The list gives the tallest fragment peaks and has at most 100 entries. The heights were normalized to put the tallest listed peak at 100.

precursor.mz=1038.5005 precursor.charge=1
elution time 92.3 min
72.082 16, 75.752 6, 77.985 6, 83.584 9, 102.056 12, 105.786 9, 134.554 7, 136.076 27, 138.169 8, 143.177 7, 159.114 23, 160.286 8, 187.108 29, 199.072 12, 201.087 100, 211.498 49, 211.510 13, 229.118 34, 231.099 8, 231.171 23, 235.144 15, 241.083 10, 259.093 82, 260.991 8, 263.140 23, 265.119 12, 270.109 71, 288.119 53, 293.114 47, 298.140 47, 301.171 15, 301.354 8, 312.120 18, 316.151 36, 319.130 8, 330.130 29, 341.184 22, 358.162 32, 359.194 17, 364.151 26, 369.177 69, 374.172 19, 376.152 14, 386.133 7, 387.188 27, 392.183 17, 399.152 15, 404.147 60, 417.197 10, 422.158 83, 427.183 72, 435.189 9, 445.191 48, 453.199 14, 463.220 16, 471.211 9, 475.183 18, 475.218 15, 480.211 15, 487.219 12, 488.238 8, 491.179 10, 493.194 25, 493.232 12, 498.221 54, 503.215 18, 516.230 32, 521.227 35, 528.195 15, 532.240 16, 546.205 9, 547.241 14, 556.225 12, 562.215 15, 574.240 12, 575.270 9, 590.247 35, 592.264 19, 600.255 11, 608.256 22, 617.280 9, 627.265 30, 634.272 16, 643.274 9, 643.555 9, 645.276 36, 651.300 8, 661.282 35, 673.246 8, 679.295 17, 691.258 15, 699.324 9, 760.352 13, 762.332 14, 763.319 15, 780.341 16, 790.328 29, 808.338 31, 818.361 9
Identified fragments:
201.087,b2
422.158,internal-EEY
369.177,b4-H2O
404.147,internal-EEY-H2O
498.221,b5-H2O
288.119,b3
445.191,internal-ESVE
298.140,internal-ESV-H2O
316.151,internal-ESV
645.276,b6
521.227,internal-VEEY
516.230,b5
358.162,internal-VEE
808.338,b7
627.265,b6-H2O
790.328,b7-H2O
136.076,Y immonium
387.188,b4
231.171,y2
374.172,internal-EYV-H2O
392.183,internal-EYV
359.194,a4
780.341,a7
72.082,V immonium
102.056,E immonium
617.280,a6
488.238,a5
Candidate sequences:
  AESVEEYVL - near certain, 99%
Modifications: none; Chemical formula: C46H71N9O18; Calculated mass: 1037.4917 Da; Matched intensity: 43%; Protein match: Integrator complex subunit 1 (INTS1, Q8N201); Order taken from the database: A1-E2, V8-L9

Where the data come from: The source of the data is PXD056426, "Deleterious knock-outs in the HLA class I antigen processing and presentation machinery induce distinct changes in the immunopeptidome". This one is from Homo sapiens. Recorded for this sample: strain: HAP1; material: cultured cells; extract: HLA class I immunopeptides (W6/32 immunoprecipitation). Which protease was used? None; the peptides were measured undigested. MS instrument: Q Exactive HF | fragmentation: HCD.